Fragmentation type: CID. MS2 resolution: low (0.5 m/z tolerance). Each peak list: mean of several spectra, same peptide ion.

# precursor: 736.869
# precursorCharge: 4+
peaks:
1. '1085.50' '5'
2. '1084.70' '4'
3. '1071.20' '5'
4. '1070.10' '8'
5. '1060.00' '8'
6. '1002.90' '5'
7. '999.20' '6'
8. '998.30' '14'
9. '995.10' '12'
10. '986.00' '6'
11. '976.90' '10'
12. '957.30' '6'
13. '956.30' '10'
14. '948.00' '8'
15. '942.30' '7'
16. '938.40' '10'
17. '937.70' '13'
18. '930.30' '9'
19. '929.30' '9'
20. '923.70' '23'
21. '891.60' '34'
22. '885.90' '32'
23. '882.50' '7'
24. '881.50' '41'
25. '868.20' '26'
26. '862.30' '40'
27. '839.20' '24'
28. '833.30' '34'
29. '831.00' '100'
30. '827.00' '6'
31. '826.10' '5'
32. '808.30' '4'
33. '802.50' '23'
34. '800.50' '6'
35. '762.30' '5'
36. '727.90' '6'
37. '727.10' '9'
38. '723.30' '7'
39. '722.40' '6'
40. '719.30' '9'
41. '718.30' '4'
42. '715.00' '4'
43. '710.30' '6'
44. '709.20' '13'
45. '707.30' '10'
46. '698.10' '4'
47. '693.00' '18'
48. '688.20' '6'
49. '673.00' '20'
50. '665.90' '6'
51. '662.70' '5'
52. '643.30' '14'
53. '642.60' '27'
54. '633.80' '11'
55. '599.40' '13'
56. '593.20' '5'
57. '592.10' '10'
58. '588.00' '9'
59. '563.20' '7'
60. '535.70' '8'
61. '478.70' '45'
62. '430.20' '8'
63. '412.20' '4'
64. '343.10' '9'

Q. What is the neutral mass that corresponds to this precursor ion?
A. That works out to 2943.447 Da: (m/z − 1.00728) × 4.

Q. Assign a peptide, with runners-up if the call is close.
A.
  ASLASPAEVDELTGC(cam)VFGAIPPFSFHPK, 99%

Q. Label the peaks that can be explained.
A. y15++ 831.00; y8++ 478.70; y16++ 881.50; y24+++ 868.20; y23+++ 839.20; y14++ 802.50; y12++ 673.00; y11++ 599.40; b20++ 995.10; y8 956.30; y19+++ 707.30; b4 343.10; y19++ 1060.00; b5 430.20; b20-H2O++ 986.00; y8 isotope 957.30; y13++ 722.40; y6 762.30; b5-H2O 412.20